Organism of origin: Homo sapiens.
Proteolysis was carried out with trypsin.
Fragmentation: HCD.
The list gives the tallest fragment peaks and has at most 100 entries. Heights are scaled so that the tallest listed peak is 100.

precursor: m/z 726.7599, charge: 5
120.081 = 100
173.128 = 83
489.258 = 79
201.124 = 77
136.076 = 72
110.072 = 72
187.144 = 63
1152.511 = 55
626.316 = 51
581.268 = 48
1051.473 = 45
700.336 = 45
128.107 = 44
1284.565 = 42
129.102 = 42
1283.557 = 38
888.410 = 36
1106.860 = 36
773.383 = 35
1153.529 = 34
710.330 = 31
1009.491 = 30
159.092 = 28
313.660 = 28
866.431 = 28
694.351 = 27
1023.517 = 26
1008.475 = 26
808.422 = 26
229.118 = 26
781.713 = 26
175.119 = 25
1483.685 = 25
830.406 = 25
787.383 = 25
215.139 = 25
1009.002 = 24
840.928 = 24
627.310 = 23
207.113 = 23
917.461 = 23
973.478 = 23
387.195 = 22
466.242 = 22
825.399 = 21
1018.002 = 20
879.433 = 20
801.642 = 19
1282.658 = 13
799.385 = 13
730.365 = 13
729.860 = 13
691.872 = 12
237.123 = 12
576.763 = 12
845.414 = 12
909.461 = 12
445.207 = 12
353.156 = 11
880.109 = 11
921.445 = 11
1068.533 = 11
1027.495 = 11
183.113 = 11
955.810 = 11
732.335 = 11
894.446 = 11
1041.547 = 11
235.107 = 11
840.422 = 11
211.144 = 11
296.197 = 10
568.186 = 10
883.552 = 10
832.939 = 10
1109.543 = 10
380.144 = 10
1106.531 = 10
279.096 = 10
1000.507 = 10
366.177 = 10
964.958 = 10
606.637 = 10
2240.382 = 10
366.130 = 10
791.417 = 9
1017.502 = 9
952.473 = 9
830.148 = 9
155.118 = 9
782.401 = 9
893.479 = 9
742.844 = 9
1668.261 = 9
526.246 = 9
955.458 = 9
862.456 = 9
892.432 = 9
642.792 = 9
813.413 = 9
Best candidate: VTIDSSYDIAKISQHLDFISIMTYDFHGAWR
Reliability: probable, 90%
Other candidates: none close
Modifications: none | Calculated mass: 3628.7661 Da | Mass error: -0.8 ppm | Explained intensity: 54% | Cleavages seen: 12 of 30 | Species: Homo sapiens | Residues the ladder does not order: V1-T2, I3-I9, A10-F18, S20-I21, G28-W30
Peak identities: y_1 at 175.12, y_4 at 489.26, y_5 at 626.32, y_5^2+ at 313.66, y_6 at 773.38, y_6^2+ at 387.20, y_7 at 888.41, y_8 at 1051.47, y_8^2+ at 526.25, y_9 at 1152.51, y_9^2+ at 576.76, y_10 at 1283.56, y_12 at 1483.69, y_22^3+ at 879.43, b_2 at 201.12, b_18^2+ at 1017.50, y_19-H2O^2+ at 1153.53, b_2-H2O at 183.11, b_3-H2O at 296.20, b_18-NH3^2+ at 1009.00, a_2 at 173.13, int(TI-CO) at 187.14, int(TI) at 215.14, int(ID) at 229.12, int(YD) at 279.10, int(SQH) at 353.16, int(SYD) at 366.13, int(HLD) at 366.18, int(TYD) at 380.14, int(ISQH) at 466.24, Imm-H at 110.07, Imm-F at 120.08, Imm-Y at 136.08, Imm-W at 159.09, b_18^2+ 13C at 1018.00, y_10 13C at 1284.57